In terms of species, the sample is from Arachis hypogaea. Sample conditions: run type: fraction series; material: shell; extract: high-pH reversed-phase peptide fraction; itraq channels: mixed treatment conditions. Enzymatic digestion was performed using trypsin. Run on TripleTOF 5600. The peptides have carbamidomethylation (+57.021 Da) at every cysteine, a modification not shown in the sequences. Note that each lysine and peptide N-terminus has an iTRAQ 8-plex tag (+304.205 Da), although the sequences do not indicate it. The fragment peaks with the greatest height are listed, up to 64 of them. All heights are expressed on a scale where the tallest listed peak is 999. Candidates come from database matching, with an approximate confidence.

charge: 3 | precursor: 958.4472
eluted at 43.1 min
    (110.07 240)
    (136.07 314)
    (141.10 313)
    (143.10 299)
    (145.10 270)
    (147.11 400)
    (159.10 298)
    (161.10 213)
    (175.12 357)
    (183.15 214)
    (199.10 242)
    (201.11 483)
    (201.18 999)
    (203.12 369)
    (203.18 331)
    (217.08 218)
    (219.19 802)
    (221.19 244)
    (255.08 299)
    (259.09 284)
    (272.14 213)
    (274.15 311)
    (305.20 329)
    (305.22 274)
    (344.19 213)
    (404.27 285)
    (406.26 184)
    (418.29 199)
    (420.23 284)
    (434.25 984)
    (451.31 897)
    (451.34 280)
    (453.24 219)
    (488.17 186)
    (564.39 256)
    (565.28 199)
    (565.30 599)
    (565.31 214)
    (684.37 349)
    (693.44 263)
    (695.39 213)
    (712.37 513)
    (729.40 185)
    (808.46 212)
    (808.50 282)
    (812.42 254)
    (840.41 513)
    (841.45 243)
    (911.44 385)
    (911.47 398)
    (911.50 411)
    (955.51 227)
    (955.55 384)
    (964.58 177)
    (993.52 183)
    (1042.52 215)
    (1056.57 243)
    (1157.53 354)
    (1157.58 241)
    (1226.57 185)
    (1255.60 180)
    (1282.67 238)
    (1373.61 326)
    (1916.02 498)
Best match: EMFQAMDTDN[Deamidated]SGAITFDELK isolated at M+1
Est. probability: 85%
Could also be: none in contention
Mods: deamidation on N10; Elemental formula: C110[13C]14H194N28[15N]2O43S2; Calculated monoisotopic mass: 2871.3768 Da; Intensity explained: 31%; Bond coverage: 13 of 19; Taxon: Arachis hypogaea; Neutral mass: 2872.320 Da (M+1 peak); Order taken from the database: T8-D9, N10-I14, E18-L19
Ion assignments: 451.31 y1 +K | 693.44 y3 +EL | 808.46 y4 +D | 955.55 y5 +F | 1056.57 y6 +T | 434.25 b1 +E | 565.30 b2 +M | 712.37 b3 +F | 840.41 b4 +Q | 911.47 b5 +A | 1042.52 b6 +M | 1157.53 b7 +D | 1373.61 b9 +TD | 406.26 a1 | 684.37 a3